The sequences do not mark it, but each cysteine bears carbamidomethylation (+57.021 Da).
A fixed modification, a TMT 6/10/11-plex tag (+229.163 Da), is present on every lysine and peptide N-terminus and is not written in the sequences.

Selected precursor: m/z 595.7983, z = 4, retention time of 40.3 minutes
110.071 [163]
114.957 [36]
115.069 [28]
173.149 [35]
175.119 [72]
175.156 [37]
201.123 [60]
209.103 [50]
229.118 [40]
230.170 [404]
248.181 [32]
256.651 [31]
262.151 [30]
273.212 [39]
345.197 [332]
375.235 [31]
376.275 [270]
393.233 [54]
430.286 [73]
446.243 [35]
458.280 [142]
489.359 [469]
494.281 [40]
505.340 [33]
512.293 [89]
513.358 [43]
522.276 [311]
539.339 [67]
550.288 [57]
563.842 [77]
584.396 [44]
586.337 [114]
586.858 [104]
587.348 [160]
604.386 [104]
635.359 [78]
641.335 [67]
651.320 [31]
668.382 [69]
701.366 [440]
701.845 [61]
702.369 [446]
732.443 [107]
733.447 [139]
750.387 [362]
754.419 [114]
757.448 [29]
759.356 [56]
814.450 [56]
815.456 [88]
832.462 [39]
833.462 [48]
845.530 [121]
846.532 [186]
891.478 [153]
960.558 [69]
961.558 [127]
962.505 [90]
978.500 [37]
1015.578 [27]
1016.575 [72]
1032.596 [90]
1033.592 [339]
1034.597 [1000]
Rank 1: YEIDLDTSDHAHLEHISR (confidence 99%)
Modifications: only the fixed ones; Theoretical neutral mass: 2379.1658 Da; Error: -0.7 ppm; Matched intensity: 28%; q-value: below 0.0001; Protein: ATP-dependent 6-phosphofructokinase, muscle type (Pfkm, P47857); Location: 755-772; Organism: Mus musculus; Stretches of unproven order: S8-D9, H10-A11
Marked peaks:
175.119 y1
262.151 y2
375.235 y3
512.293 y4
256.651 y4²⁺
641.335 y5
754.419 y6
891.478 y7
446.243 y7²⁺
550.288 y9²⁺
651.320 y11²⁺
701.845 y12²⁺
759.356 y13²⁺
393.233 b1
522.276 b2
635.359 b3
750.387 b4
978.500 b6
494.281 a2
110.071 Imm-H
230.170 tag ion

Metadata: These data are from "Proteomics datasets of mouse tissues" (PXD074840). Sample species: Mus musculus. Sample details: strain: C57BL/6N; sex: male and female mixed in TMT set. Digestion was done with trypsin. Spectra from Orbitrap Exploris 240, fragmentation method HCD.